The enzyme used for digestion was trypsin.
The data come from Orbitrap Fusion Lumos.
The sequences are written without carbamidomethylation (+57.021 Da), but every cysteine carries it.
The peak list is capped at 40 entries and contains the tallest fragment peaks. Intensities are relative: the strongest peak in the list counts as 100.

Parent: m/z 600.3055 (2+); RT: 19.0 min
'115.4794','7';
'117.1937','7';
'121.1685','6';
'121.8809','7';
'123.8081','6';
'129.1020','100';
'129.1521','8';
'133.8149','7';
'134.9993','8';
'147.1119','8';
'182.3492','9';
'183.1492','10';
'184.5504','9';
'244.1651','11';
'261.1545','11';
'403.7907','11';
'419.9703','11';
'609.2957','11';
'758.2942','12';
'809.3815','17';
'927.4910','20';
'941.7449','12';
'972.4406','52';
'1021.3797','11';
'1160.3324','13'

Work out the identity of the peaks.
147.1119: y1 +K; 261.1545: y2 +N; 609.2957: y5 +AYN; 809.3815: y7 +AE; 972.4406: y8 +Y; 129.1020: y1-H2O

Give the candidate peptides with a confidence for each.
{"KVYAEAYNNK": "99%"}

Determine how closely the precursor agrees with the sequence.
The mass error is -1.5 ppm, as the calculated m/z is 600.3064.

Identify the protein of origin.
Alpha/beta hydrolase fold protein (Fjoh_3105, A5FF96), residues 200 to 209.